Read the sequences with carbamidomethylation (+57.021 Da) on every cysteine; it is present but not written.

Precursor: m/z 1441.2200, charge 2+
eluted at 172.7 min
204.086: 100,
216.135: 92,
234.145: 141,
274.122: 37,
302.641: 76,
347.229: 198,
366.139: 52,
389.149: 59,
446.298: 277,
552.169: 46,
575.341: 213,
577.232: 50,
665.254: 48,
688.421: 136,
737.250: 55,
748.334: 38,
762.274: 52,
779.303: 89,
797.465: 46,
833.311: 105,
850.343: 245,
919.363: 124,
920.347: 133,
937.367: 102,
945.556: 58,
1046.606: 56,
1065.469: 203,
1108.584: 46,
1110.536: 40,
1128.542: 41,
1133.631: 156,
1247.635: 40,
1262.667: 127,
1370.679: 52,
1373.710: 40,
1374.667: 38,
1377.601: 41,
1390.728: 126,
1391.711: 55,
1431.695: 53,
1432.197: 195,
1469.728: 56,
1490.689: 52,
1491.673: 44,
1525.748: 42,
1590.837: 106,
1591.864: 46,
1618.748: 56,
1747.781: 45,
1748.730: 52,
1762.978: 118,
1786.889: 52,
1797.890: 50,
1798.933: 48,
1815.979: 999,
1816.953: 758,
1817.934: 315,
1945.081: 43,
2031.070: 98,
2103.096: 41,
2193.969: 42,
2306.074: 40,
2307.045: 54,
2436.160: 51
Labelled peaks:
234.15,y2 +SK
347.23,y3 +L
446.30,y4 +V
575.34,y5 +E
688.42,y6 +I
945.56,y9 +GSI
1046.61,y10 +T
1133.63,y11 +S
1262.67,y12 +E
1390.73,y13 +Q
1590.84,y15 +SI
1815.98,y17 +PQ
2031.07,y19 +SK
1108.58,y21++ +NA
274.12,b2 +IC
389.15,b3 +D
665.25,b5 +FE
779.30,b6 +N
850.34,b7 +A
937.37,b8 +S
1065.47,b9 +K
1377.60,b12 +PQS
1490.69,b13 +I
1618.75,b14 +Q
1747.78,b15 +E
2306.07,b21
216.14,y2-H2O
1373.71,y13-NH3
1798.93,y17-NH3
762.27,b6-NH3
833.31,b7-NH3
919.36,b8-H2O
920.35,b8-NH3
1431.70,parent-H2O++
1432.20,parent-NH3++
Call: ICDFENASKPQSIQESTGSIIEVLSK selected as M+1 (90%)
Formula: C123H202N32O45S | Calculated mass: 2879.4223 Da | Explained intensity: 65% | Neutral mass: 2880.425 Da (M+1 peak)

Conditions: The analysed material came from Homo sapiens. Experimental condition: strain: OVISE; material: cultured cells; genotype: ARID1A mutant with tet-inducible wild-type ARID1A; treatment: doxycycline (ARID1A induction); dose: 1 µg/ml; time: 96 h; medium: RPMI 1640 with 10% fetal calf serum. Proteins were digested with trypsin. The experiment used HCD for fragmentation.